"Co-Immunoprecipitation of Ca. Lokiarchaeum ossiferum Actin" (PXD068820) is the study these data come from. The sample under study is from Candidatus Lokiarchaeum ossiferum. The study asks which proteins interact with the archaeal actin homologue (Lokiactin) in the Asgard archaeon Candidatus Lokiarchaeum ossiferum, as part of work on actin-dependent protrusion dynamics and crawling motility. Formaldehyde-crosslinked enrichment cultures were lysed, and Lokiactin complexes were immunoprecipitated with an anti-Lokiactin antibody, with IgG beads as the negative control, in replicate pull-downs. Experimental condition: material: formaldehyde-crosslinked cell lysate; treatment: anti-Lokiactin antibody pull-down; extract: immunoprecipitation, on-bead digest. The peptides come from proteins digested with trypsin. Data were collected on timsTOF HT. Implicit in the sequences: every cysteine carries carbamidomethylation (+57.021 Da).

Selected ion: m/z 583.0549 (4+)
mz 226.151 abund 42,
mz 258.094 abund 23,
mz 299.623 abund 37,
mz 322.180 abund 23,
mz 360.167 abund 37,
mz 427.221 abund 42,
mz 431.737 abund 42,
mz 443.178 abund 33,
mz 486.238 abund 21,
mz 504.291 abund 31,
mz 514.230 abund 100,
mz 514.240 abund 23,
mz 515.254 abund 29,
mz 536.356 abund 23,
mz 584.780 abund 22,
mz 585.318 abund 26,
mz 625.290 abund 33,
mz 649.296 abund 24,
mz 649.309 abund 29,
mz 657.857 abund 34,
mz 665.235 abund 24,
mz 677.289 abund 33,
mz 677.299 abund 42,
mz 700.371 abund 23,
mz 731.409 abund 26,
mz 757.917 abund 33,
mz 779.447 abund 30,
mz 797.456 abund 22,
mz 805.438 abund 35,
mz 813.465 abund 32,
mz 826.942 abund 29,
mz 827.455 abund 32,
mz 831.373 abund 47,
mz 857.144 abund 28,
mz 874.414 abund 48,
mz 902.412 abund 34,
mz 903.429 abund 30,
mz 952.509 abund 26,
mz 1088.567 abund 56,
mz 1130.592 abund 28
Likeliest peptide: none found
Neutral mass: 2328.190 Da